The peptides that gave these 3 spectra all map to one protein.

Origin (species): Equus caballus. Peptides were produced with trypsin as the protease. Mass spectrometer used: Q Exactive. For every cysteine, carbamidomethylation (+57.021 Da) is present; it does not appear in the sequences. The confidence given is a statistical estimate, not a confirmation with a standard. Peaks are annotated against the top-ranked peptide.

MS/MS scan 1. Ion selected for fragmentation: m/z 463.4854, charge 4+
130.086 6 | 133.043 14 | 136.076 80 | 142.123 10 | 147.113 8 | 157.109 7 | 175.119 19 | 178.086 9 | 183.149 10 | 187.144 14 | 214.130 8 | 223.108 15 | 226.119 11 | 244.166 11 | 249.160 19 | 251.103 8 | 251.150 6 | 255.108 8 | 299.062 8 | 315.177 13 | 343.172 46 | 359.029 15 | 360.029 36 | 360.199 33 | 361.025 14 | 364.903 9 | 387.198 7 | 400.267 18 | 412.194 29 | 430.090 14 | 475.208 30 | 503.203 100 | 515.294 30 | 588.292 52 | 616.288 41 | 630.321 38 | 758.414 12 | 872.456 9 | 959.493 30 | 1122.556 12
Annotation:
  147.113 y(1)
  244.166 y(2)
  400.267 y(3)
  515.294 y(4)
  630.321 y(5)
  758.414 y(6)
  872.456 y(7)
  959.493 y(8)
  1122.556 y(9)
  214.130 b(2)
  343.172 b(3)
  503.203 b(4)
  616.288 b(5)
  130.086 y(1)-NH3
  315.177 a(3)
  475.208 a(4)
  588.292 a(5)
  223.108 int(YS-CO)
  251.103 int(YS)
  133.043 imm(C(cam))
  136.076 imm(Y)
Peptide matches:
- RGECIIYSNKDDRPK (prob. 99%)

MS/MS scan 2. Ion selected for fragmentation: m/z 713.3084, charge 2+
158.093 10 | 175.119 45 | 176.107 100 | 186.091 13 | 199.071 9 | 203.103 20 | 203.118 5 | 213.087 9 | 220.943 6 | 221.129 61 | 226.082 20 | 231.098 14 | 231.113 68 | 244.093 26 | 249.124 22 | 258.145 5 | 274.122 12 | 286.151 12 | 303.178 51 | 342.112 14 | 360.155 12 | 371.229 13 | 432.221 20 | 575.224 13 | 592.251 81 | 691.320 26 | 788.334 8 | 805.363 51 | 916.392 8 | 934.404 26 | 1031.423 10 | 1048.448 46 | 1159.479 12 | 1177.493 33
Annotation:
  175.119 y(1)
  303.178 y(2)
  432.221 y(3)
  592.251 y(4)
  691.320 y(5)
  805.363 y(6)
  934.404 y(7)
  1048.448 y(8)
  1177.493 y(9)
  249.124 b(2)
  158.093 y(1)-NH3
  286.151 y(2)-NH3
  575.224 y(4)-NH3
  788.334 y(6)-NH3
  916.392 y(7)-H2O
  1031.423 y(8)-NH3
  1159.479 y(9)-H2O
  231.113 b(2)-H2O
  360.155 b(3)-H2O
  221.129 a(2)
  203.103 int(TE-CO)
  213.087 int(TE-H2O)
  226.082 int(EN-H2O)
  231.098 int(TE)
  244.093 int(EN)
Peptide matches:
- FTENENVCEQR (prob. 99%)

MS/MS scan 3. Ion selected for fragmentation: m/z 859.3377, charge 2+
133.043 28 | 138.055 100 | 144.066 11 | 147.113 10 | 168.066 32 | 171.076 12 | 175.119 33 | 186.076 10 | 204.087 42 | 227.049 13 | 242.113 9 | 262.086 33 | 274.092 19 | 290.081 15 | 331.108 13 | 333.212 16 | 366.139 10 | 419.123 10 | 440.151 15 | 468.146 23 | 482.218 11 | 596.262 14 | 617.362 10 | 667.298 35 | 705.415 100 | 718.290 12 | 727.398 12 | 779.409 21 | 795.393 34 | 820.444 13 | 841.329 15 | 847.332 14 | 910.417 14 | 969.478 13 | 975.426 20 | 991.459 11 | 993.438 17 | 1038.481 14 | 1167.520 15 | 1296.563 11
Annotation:
  175.119 y(1)
  482.218 y(3)
  596.262 y(4)
  667.298 y(5)
  795.393 y(6)
  910.417 y(7)
  1038.481 y(8)
  1167.520 y(9)
  1296.563 y(10)
  262.086 b(2)
  419.123 int(CEE)
  133.043 imm(C(cam))
Peptide matches:
- TCCEEQDKANCFR (prob. 99%)

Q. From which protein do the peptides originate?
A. Afamin (AFM, F7B3I5).

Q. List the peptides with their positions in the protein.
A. TCCEEQDKANCFR (191-203), RGECIIYSNKDDRPK (310-324), FTENENVCEQR (333-343).

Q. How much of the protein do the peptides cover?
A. Of 604 residues, they cover 39 (6%).